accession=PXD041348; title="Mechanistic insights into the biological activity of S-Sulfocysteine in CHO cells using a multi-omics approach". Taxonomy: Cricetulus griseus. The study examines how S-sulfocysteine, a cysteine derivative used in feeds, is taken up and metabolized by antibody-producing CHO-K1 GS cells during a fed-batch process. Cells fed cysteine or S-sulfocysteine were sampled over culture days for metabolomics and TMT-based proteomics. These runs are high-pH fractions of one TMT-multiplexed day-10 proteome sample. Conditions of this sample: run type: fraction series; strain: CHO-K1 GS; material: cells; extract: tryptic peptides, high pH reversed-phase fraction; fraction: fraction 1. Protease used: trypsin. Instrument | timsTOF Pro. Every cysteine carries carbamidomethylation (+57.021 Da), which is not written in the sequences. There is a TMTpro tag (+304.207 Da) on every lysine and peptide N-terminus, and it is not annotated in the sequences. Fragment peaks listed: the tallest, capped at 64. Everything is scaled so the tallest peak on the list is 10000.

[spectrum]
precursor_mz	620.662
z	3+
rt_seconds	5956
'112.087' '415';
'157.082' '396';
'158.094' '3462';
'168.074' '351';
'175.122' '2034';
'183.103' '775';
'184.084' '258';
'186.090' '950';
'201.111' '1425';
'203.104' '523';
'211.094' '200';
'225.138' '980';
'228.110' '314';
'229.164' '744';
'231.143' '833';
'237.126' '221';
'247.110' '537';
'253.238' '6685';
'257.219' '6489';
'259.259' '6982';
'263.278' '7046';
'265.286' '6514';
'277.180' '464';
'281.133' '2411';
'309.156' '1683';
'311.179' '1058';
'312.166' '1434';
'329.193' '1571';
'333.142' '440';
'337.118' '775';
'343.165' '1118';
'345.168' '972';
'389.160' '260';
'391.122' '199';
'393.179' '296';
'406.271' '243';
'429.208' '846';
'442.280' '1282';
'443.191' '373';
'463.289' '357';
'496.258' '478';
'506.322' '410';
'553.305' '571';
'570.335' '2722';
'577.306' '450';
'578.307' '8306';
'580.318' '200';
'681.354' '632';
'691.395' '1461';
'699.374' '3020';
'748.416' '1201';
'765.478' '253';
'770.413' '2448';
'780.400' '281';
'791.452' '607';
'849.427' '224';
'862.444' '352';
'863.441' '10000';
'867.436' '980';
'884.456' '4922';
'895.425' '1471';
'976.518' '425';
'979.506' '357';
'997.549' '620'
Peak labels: 175.122: y1 +R; 329.193: y3 +PG; 442.280: y4 +L; 570.335: y5 +Q; 699.374: y6 +E; 770.413: y7 +A; 884.456: y8 +N; 997.549: y9 +I; 463.289: b2 +TG; 578.307: b3 +D; 691.395: b4 +L; 748.416: b5 +G; 863.441: b6 +D; 976.518: b7 +I; 158.094: y1-NH3; 312.166: y3-NH3; 553.305: y5-NH3; 867.436: y8-NH3; 443.191: internal NAEQ; 112.087: R-NH3 immonium
Candidate: TGDLGDINAEQLPGR [99%]
PTMs: only the fixed ones
Molecular formula: C72[13C]7H131N21[15N]2O28
Explained intensity: 45%
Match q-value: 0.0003
From protein: Phospholipase A-2-activating protein (Plaa, G3HH63)
Protein positions: 326-340
Protein's organism: Cricetulus griseus
Order not shown by the fragments: T1-G2, P13-G14